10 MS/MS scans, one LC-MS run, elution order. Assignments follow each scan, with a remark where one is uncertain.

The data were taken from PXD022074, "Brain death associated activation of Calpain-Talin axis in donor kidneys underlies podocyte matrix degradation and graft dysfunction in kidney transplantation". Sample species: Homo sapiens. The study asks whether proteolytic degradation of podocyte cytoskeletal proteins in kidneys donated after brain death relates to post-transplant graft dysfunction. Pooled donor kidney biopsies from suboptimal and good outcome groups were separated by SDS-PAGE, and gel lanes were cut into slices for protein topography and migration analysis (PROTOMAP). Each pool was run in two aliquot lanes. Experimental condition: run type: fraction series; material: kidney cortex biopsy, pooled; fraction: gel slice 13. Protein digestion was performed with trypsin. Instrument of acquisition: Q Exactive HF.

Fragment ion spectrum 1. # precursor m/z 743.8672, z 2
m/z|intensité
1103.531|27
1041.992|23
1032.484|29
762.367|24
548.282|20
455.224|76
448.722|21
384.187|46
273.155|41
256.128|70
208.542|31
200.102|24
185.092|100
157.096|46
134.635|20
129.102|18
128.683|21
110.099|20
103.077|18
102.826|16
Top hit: [Delta:H(2)C(2)]-SAAQAAAQTNSNAAGK (prob. 40%) / something unlisted (prob. 60%)
Labelled peaks:
- b2, 185.092
- b5, 455.224
- b3, 256.128
- a2, 157.096
- b4, 384.187
- y12, 1103.531
- internal AQ, 200.102
- y8, 762.367
- y1-H2O, 129.102

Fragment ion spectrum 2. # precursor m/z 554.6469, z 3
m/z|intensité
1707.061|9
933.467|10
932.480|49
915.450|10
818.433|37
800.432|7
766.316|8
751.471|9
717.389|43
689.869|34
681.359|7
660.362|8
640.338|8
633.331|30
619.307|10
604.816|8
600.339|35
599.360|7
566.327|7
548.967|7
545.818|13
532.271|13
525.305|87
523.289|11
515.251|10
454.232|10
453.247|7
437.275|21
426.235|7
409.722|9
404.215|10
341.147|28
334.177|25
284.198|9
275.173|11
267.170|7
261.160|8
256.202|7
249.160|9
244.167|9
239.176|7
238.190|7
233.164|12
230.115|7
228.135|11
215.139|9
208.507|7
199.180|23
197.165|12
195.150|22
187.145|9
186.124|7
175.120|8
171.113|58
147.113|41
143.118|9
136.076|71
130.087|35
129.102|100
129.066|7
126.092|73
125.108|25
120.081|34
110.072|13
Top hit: [Acetyl]-KILGYINTGKQEGAK (prob. 90%)
PTMs: acetylation on the N-terminus
Matched intensity: 60%
Cleavages seen: 13 of 14
Protein: Aldehyde dehydrogenase, mitochondrial (ALDH2, P05091)
Position in protein: 369-383
Organism: Homo sapiens
Labelled peaks:
- y1-H2O, 129.102
- immonium Y, 136.076
- b1, 171.113
- y9, 932.480
- y7, 717.389
- y1, 147.113
- y8, 818.433
- y1-NH3, 130.087
- b5-NH3, 600.339
- y13^2, 689.869
- y12^2, 633.331
- internal LGY, 334.177
- b4-NH3, 437.275
- y5, 532.271
- y10^2, 523.289
- internal IN, 228.135
- y3, 275.173
- y5-NH3, 515.251
- y9-NH3, 915.450
- y4, 404.215
- a1, 143.118
- b2, 284.198
- y8^2, 409.722
- y11^2, 604.816
- y6, 660.362
- y8-H2O, 800.432
- a2, 256.202
- precursor-NH3^3, 548.967
- y13-NH3^2, 681.359
- b5-H2O, 599.360
- internal GA, 129.066
- b2-NH3, 267.170
- internal GK, 186.124

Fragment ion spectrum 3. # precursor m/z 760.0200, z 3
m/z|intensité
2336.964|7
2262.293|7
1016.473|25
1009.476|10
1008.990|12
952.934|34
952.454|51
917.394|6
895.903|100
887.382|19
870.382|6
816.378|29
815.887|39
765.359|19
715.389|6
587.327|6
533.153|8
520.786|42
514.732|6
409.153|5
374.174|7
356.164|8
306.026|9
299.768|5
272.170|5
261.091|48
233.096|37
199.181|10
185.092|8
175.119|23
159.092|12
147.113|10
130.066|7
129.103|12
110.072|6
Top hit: EMLIC[Carbamidomethyl]TNMEDLREQTHTR as its M+1 isotope (prob. 90%)
PTMs: carbamidomethylation on C5
Matched intensity: 64%
Cleavages seen: 7 of 17
Protein: Septin-10 (SEPTIN10, Q9P0V9)
Position in protein: 300-317
Organism: Homo sapiens
Labelled peaks:
- y14^2, 895.903
- y15^2, 952.454
- b2, 261.091
- y8^2, 520.786
- y13^2, 815.887
- a2, 233.096
- y1, 175.119
- y14-NH3^2, 887.382
- y12^2, 765.359
- y16^2, 1008.990
- b3-H2O, 356.164
- b3, 374.174
- immonium H, 110.072

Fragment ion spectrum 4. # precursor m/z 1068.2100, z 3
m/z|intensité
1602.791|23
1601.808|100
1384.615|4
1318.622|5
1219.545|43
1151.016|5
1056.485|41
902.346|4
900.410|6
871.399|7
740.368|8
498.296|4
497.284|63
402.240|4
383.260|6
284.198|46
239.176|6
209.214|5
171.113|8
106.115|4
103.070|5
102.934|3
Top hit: unassigned

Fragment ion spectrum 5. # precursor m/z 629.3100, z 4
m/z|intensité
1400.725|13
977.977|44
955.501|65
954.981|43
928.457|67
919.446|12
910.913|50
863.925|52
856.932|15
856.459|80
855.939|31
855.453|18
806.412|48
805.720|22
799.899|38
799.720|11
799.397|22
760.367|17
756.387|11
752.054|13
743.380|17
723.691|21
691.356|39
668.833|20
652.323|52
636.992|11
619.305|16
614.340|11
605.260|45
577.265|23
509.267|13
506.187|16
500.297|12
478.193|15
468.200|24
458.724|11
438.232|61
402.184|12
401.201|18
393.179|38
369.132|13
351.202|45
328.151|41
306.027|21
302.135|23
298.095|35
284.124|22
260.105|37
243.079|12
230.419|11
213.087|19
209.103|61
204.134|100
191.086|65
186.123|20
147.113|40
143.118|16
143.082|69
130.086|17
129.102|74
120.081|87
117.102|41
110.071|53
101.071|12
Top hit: VC[Carbamidomethyl]HAHPTLSEAFREANLAASFGK as its M+1 isotope (prob. 90%)
PTMs: carbamidomethylation on C2
Matched intensity: 48%
Cleavages seen: 12 of 22
Protein: Dihydrolipoyl dehydrogenase, mitochondrial (DLD, P09622)
Position in protein: 483-505
Organism: Homo sapiens
Labelled peaks:
- y2, 204.134
- immonium F, 120.081
- y1-H2O, 129.102
- y4, 438.232
- immonium H, 110.071
- b16^2, 910.913
- b5, 605.260
- y3, 351.202
- y18^2, 954.981
- y1, 147.113
- y13^2, 691.356
- y15^2 13C, 799.899
- b7-H2O^2, 393.179
- b2, 260.105
- y16^2, 855.939
- b4, 468.200
- a5, 577.265
- y15^2, 799.397
- y2-H2O, 186.123
- internal LSEA, 401.201
- y1-NH3, 130.086
- internal C[Carbamidomethyl]HAH, 506.187
- y5, 509.267
- internal C[Carbamidomethyl]HA, 369.132
- y21^3, 752.054
- b7^2, 402.184
- b8^2, 458.724
- y18^3, 636.992

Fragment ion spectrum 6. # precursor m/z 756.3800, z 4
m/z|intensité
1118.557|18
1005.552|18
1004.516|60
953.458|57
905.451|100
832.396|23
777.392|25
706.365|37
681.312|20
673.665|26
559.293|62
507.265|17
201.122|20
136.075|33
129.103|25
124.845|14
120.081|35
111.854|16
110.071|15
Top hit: unassigned

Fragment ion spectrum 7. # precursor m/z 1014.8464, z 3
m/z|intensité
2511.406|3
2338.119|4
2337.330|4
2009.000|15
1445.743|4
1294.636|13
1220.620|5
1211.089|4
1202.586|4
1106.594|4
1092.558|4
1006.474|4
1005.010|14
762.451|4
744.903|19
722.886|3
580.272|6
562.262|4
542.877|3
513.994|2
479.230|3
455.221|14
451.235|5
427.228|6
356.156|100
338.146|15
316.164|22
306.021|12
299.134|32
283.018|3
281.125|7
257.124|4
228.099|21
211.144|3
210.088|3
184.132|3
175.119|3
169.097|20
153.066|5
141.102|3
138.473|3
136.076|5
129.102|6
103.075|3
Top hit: [Acetyl]-AGGAGVPAFYTPTGYGTLVQEGGSPIKYNK (prob. 40%) / something unlisted (prob. 60%)
Labelled peaks:
- b5, 356.156
- b4, 299.134
- internal PAF, 316.164
- b3, 228.099
- internal PA, 169.097
- b5-H2O, 338.146
- y19, 2009.000
- b6, 455.221
- y19^2, 1005.010
- y24^2, 1294.636
- b4-H2O, 281.125
- internal PAFYT, 580.272
- a6, 427.228
- y1-H2O, 129.102
- b2-H2O, 153.066
- immonium Y, 136.076
- y11, 1220.620
- y6, 762.451
- y11-H2O, 1202.586
- y10, 1092.558
- internal PA-CO, 141.102
- b3-H2O, 210.088
- internal PI, 211.144

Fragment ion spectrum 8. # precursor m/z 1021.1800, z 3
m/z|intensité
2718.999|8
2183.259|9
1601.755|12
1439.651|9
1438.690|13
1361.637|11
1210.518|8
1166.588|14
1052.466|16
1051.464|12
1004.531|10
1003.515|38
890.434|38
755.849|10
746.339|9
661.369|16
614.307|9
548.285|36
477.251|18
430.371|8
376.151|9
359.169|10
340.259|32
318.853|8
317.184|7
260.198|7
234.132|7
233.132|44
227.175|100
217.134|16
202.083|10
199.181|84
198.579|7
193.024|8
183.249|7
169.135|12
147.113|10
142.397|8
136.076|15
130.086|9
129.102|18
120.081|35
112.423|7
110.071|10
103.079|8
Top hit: LLLATMESMN[Deamidated]GGKLYSNAYLNDLAGC[Carbamidomethyl]IK (prob. 50%) / LLLATMESMNGGKLYSNAYLNDLAGC[Carbamidomethyl]IK as its M+1 isotope (prob. 40%)
Protein: Aldehyde dehydrogenase 1A1 (ALDH1A1, P00352)
Position in protein: 101-128
Organism: Homo sapiens
Labelled peaks under the best match:
- b2, 227.175
- a2, 199.181
- y9, 1003.515
- y8, 890.434
- y5, 548.285
- b3, 340.259
- y1-H2O, 129.102
- y4, 477.251
- y6, 661.369
- immonium Y, 136.076
- y10, 1166.588
- y13, 1438.690
- y14, 1601.755
- y25^2, 1361.637
- internal SN, 202.083
- y1, 147.113
- y1-NH3, 130.086
- y2, 260.198

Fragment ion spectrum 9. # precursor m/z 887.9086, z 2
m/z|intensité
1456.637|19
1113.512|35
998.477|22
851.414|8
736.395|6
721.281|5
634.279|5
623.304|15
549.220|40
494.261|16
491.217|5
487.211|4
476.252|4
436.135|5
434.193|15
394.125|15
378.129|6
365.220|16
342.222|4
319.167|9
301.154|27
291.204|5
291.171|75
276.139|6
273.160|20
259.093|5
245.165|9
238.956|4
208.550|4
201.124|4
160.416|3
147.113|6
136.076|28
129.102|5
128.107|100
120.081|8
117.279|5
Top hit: [Acetyl]-LYDDIDFDIEEFAK (prob. 90%)
PTMs: acetylation on the N-terminus
Matched intensity: 86%
Cleavages seen: 11 of 13
Protein: Cytosolic non-specific dipeptidase (CNDP2, Q96KP4)
Position in protein: 276-289
Organism: Homo sapiens
Labelled peaks:
- a1, 128.107
- a2, 291.171
- b4, 549.220
- y9, 1113.512
- immonium Y, 136.076
- b2-H2O, 301.154
- y8, 998.477
- y12, 1456.637
- y4, 494.261
- y3, 365.220
- internal YDD, 394.125
- y5, 623.304
- b3, 434.193
- b2, 319.167
- immonium F, 120.081
- y7, 851.414
- y1, 147.113
- y6, 736.395
- internal DFD, 378.129
- y1-H2O, 129.102
- internal EE, 259.093
- internal DIDF, 491.217
- y2-NH3, 201.124
- y4-H2O, 476.252

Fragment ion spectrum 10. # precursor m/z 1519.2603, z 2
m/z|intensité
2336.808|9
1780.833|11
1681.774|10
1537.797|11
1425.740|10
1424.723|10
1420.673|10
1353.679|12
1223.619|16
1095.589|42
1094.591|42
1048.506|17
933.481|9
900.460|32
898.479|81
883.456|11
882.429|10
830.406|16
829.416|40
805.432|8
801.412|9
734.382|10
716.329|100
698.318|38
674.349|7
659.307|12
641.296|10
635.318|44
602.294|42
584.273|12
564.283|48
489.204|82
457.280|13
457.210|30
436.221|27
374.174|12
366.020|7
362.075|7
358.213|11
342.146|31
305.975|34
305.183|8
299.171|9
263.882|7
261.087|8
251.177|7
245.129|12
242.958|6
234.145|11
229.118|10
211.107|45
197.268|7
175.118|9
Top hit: [Acetyl]-VSMELGGLAPFIVFDSANVDQAVAGAMASK (prob. 90%)
PTMs: acetylation on the N-terminus
Matched intensity: 65%
Cleavages seen: 18 of 29
Protein: Succinate-semialdehyde dehydrogenase, mitochondrial (ALDH5A1, P51649)
Position in protein: 303-332
Organism: Homo sapiens
Labelled peaks:
- b7, 716.329
- b4, 489.204
- y6, 564.283
- b2-H2O, 211.107
- y7, 635.318
- b5, 602.294
- b8, 829.416
- b7-H2O, 698.318
- b9, 900.460
- b3-H2O, 342.146
- y4, 436.221
- y11, 1048.506
- internal PFIV, 457.280
- internal PF, 245.129
- internal MEL, 374.174
- b5-H2O, 584.273
- b6, 659.307
- internal PFI, 358.213
- y18, 1780.833
- y2, 234.145
- y17, 1681.774
- b2, 229.118
- b6-H2O, 641.296
- b9-H2O, 882.429
- y8, 734.382
- y10, 933.481
- a8, 801.412
- internal QAV, 299.171
- y3, 305.183
- y9, 805.432